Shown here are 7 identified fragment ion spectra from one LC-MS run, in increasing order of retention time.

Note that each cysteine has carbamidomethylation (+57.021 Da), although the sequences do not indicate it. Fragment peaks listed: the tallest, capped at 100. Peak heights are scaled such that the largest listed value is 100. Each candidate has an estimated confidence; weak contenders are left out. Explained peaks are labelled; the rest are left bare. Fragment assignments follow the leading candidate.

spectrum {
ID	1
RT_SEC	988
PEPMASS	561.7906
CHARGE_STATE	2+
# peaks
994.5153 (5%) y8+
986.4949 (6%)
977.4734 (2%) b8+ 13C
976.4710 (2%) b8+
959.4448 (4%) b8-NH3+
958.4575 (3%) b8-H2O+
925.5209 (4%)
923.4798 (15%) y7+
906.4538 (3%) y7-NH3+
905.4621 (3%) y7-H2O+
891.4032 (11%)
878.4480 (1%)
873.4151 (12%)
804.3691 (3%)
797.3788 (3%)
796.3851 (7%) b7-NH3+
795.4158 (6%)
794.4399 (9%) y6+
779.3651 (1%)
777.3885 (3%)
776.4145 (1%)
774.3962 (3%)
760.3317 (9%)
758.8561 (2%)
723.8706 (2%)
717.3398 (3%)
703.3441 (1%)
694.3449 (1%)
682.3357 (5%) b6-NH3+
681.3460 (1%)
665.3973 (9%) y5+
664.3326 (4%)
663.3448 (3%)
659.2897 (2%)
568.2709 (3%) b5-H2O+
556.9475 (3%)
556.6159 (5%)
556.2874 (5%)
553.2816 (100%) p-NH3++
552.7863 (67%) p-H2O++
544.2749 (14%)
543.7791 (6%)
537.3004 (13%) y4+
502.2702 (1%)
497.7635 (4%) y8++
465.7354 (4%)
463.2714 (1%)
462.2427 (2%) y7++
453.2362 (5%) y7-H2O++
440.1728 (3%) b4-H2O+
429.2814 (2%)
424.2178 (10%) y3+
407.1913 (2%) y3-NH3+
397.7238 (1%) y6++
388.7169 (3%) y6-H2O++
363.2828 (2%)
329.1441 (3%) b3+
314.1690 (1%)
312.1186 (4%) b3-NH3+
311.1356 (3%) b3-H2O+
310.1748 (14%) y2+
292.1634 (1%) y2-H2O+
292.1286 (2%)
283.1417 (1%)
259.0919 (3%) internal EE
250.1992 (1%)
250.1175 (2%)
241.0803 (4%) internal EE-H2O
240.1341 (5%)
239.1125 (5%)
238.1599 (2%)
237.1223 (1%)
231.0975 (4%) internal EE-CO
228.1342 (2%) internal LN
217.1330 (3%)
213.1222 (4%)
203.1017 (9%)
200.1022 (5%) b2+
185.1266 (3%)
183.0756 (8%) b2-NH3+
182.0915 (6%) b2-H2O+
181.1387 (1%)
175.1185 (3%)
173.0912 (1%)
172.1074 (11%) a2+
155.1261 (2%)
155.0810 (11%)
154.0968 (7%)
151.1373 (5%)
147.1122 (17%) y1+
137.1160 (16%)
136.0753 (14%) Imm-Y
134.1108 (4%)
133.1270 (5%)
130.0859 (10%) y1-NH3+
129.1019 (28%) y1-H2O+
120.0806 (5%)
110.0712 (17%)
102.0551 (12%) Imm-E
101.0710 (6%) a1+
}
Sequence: QAEEKLNYK
Chance of being right: 99%
Species: Homo sapiens
Neutral mass: 1121.567 Da
Residues whose order the peaks leave open: none

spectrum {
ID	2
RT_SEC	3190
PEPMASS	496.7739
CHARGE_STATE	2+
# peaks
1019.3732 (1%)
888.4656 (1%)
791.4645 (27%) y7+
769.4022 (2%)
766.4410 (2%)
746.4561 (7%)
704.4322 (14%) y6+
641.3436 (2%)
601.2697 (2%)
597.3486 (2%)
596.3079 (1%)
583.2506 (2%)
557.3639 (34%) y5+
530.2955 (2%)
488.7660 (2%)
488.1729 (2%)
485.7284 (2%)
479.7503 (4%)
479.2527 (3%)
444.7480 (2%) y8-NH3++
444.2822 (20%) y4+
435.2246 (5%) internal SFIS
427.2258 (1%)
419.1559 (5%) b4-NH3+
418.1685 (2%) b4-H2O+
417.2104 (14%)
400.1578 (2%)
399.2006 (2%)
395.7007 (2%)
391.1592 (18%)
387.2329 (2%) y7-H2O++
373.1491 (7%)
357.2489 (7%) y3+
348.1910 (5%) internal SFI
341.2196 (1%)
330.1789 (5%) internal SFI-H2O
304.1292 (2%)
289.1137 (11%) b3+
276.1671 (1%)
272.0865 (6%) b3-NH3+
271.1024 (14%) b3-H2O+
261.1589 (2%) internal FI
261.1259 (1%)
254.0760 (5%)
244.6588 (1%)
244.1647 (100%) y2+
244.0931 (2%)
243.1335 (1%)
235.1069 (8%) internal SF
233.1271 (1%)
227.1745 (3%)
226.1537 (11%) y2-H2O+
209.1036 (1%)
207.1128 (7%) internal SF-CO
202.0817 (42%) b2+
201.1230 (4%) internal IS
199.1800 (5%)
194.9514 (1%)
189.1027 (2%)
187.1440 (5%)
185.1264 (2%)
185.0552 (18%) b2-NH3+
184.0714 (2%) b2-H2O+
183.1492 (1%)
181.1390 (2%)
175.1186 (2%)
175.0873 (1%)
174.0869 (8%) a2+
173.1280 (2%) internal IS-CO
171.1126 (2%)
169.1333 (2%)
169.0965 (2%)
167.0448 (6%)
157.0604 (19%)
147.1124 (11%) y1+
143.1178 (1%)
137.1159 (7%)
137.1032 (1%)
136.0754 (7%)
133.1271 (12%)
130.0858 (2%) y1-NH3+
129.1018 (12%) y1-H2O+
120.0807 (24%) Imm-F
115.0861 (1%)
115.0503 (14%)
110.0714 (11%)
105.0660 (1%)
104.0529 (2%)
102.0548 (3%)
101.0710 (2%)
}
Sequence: SNSFISIPK
Chance of being right: 99%
Species: Homo sapiens
Neutral mass: 991.533 Da
Residues whose order the peaks leave open: S1-N2

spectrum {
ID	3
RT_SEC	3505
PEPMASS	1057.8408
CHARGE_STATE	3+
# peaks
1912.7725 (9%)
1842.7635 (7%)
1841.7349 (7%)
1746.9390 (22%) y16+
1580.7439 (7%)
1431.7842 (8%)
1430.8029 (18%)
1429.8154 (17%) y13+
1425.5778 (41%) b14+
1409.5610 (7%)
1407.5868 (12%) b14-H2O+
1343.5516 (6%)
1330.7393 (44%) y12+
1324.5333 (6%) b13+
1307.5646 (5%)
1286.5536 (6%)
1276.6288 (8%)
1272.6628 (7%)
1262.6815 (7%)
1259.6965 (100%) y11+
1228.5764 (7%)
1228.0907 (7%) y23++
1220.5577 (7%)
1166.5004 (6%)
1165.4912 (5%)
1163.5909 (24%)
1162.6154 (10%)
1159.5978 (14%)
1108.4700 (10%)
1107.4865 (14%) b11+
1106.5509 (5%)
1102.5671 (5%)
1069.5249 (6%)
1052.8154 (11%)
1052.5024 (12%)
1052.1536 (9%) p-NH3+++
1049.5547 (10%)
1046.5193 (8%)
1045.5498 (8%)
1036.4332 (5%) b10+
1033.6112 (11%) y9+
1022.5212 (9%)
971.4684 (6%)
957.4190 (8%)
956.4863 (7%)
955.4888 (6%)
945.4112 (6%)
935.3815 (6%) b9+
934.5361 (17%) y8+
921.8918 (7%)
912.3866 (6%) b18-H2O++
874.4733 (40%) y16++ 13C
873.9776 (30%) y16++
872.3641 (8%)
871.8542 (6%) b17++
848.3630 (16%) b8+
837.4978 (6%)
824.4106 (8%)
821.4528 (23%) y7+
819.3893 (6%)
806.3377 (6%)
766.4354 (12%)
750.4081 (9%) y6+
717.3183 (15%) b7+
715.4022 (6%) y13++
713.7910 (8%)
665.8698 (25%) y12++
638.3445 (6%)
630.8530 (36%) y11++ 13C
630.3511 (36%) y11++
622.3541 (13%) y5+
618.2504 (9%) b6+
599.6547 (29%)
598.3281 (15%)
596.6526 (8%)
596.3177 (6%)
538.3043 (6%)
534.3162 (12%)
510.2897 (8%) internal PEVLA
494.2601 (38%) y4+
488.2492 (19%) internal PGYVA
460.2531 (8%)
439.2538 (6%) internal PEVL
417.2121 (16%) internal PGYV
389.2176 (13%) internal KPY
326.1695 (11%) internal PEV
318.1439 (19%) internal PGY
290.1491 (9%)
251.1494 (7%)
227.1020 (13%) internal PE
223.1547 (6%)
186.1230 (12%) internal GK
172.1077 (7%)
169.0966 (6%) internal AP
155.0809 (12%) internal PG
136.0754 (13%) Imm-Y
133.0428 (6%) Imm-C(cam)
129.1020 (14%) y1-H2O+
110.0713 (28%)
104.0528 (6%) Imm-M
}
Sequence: MEGKGDVMSTACGTPGYVAPEVLAQKPYSK
Chance of being right: 99%
Species: Homo sapiens
Neutral mass: 3170.501 Da
Residues whose order the peaks leave open: M1-D6, C12-G13, P15-Y17, P20-E21, P27-K30

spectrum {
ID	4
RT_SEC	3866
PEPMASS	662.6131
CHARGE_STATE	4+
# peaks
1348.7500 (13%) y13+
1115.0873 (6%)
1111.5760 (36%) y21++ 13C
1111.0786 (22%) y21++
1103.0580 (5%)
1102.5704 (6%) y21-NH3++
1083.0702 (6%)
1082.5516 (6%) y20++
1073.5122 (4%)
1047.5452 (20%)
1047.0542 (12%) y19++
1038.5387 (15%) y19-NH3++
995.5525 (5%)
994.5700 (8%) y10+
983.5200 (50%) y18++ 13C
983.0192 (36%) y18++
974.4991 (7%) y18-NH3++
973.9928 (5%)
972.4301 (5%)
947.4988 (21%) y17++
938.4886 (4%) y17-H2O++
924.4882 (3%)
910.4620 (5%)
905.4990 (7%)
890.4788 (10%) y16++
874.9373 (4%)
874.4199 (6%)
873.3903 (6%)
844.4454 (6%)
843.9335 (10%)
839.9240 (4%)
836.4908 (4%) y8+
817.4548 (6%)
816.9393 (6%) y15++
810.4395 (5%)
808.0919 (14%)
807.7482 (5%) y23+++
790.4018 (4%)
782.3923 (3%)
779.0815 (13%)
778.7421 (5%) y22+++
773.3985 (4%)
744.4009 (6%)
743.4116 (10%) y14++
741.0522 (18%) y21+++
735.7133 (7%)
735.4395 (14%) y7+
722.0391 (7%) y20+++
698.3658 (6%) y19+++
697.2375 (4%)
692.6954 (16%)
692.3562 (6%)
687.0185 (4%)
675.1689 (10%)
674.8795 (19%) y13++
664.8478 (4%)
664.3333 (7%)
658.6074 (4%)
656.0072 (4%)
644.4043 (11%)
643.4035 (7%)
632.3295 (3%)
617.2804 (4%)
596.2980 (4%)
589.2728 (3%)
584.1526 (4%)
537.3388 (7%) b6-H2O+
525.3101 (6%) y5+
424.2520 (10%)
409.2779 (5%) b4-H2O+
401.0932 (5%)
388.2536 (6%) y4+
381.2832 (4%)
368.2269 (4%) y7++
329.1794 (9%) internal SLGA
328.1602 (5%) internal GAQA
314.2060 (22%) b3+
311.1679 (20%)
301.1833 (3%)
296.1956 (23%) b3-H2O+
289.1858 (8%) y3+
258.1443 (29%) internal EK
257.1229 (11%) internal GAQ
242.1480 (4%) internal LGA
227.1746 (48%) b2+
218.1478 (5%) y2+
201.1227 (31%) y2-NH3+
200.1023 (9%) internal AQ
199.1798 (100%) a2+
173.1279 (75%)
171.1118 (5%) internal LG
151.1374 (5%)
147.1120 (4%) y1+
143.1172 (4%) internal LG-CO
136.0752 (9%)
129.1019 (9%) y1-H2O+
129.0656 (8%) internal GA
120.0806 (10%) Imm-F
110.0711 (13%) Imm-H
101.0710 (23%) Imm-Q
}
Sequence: LLSLGAQANFFHPEKGTTPLHVAAK
Chance of being right: 99%
Species: Homo sapiens
Neutral mass: 2646.423 Da
Residues whose order the peaks leave open: P13-K15, G16-T17, P19-L20

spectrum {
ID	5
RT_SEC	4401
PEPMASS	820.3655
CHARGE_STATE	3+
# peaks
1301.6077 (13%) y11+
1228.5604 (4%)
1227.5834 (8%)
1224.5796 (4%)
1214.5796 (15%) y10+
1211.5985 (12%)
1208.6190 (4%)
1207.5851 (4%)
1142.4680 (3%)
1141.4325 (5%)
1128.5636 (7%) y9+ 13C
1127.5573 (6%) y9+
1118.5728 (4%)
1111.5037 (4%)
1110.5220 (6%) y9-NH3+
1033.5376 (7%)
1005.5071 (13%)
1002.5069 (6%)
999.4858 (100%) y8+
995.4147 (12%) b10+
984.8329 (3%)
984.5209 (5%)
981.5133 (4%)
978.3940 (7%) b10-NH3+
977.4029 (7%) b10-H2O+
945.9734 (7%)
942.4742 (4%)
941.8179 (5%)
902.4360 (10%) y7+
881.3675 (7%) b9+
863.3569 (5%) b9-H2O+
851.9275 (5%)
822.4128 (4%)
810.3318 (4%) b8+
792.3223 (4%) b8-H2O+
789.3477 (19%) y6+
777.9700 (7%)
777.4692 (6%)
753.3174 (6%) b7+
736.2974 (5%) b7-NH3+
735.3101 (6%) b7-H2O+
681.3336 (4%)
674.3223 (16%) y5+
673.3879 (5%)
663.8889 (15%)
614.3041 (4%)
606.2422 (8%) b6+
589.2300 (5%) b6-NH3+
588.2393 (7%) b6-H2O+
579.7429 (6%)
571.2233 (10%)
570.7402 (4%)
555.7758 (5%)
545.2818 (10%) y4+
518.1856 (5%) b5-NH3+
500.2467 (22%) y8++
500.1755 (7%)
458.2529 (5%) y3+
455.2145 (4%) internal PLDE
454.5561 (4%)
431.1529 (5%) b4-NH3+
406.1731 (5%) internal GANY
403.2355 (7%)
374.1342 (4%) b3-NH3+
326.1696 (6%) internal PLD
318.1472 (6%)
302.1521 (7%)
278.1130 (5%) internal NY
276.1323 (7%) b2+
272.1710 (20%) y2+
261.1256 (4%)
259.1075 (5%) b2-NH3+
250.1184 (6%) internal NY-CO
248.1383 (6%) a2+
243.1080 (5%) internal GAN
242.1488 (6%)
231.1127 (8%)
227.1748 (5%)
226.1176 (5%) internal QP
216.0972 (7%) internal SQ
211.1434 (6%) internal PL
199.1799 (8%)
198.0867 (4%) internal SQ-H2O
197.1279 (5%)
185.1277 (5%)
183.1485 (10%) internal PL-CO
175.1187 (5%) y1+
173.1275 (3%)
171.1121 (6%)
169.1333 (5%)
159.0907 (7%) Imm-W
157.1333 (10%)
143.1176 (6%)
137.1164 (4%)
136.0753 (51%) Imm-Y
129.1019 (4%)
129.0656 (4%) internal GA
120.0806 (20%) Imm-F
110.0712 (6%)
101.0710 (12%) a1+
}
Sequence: QFDGSAFGANYSSQPLDESWPR
Chance of being right: 99%
Species: Homo sapiens
Neutral mass: 2458.075 Da
Residues whose order the peaks leave open: Q1-F2, D3-A6

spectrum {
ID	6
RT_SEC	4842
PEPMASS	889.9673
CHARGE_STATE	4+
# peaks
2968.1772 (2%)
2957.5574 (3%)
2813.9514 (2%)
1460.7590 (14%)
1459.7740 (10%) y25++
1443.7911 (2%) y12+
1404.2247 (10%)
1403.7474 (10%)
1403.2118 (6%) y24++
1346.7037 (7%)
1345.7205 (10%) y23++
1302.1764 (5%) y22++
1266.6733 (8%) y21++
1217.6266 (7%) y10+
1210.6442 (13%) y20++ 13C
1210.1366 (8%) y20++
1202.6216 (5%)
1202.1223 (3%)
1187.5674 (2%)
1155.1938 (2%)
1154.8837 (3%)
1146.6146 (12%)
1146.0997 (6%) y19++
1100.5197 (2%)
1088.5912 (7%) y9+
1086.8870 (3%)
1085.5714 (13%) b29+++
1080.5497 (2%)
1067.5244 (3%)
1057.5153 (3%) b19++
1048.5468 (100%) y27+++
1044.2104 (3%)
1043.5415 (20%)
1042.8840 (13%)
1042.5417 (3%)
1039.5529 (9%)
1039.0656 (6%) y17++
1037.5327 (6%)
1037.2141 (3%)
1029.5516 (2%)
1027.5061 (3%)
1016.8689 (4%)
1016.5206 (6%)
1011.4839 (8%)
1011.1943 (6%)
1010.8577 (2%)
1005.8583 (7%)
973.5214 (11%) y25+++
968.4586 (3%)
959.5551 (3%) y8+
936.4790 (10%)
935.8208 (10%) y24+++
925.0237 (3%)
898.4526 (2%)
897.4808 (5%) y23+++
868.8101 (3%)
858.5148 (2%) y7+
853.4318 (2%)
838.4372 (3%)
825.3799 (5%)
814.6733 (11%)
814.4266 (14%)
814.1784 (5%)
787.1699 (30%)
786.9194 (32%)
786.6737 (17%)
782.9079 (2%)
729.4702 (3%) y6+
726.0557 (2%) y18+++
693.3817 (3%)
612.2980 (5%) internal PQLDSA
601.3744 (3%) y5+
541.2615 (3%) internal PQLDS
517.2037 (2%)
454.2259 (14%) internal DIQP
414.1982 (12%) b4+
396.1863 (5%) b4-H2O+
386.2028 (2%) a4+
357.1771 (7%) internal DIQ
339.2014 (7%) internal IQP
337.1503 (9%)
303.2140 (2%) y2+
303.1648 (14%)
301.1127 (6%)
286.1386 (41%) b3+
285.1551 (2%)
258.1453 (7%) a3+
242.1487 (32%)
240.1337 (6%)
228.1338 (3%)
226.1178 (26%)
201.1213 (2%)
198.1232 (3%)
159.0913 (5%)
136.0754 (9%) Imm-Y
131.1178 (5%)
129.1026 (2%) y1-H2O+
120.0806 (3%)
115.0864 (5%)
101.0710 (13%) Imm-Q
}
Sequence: GDIQPQLDSALQDVNDKYLLLEETEKQAVRK
Chance of being right: 99%
Species: Homo sapiens
Neutral mass: 3555.840 Da
Residues whose order the peaks leave open: G1-I3, P5-Q6, N15-L19, Q27-V29, R30-K31

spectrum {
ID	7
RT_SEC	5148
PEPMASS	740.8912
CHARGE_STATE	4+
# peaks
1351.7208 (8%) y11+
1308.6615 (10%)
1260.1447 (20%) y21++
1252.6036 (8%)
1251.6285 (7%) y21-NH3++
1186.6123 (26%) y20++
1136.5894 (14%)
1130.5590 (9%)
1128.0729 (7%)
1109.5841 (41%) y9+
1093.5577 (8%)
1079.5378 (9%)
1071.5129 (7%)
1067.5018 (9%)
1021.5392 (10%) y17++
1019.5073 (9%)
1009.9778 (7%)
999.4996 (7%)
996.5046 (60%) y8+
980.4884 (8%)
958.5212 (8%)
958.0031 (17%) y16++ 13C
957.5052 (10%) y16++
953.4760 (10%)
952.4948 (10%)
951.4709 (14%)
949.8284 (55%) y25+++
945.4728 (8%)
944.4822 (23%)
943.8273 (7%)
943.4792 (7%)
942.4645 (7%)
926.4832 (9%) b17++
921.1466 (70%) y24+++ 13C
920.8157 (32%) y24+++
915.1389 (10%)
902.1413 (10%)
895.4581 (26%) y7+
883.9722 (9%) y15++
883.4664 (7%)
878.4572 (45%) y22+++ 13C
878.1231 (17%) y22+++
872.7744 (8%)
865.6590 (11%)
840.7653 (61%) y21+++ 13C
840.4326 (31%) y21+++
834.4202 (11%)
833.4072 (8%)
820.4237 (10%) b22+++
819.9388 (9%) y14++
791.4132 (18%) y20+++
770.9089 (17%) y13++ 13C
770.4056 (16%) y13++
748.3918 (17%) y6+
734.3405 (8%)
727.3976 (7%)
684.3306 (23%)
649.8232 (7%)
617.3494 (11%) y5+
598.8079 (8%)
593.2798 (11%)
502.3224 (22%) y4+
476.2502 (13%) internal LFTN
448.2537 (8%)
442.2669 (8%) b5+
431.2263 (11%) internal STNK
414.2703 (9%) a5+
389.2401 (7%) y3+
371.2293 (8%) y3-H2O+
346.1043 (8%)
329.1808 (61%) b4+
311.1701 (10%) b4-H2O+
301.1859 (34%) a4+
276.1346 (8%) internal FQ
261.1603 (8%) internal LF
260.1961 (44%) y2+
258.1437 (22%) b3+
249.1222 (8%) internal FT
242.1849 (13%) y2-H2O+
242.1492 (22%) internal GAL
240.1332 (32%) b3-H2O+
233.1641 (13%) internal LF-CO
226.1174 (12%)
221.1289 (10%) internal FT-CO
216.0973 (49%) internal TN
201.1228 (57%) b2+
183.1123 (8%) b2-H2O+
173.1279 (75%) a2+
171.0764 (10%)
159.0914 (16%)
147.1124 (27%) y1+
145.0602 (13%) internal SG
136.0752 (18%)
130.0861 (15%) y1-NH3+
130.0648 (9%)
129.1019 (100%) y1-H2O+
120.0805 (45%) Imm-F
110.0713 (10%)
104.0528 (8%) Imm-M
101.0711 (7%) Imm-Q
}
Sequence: ISGALFTNDKFQVSTNKLTFMDLELK
Chance of being right: 99%
Species: Homo sapiens
Neutral mass: 2959.536 Da
Residues whose order the peaks leave open: T7-D9, S14-T15, N16-K17

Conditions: The material is from Homo sapiens. Sample conditions: extract: whole proteome; method: triplex SILAC (light/medium/heavy), basic reversed-phase fractionation, Q Exactive; silac mix: light lenalidomide 1 uM, medium lenalidomide 10 uM, heavy DMSO; fraction: 07. Proteolysis was carried out with trypsin. Fragmented by HCD.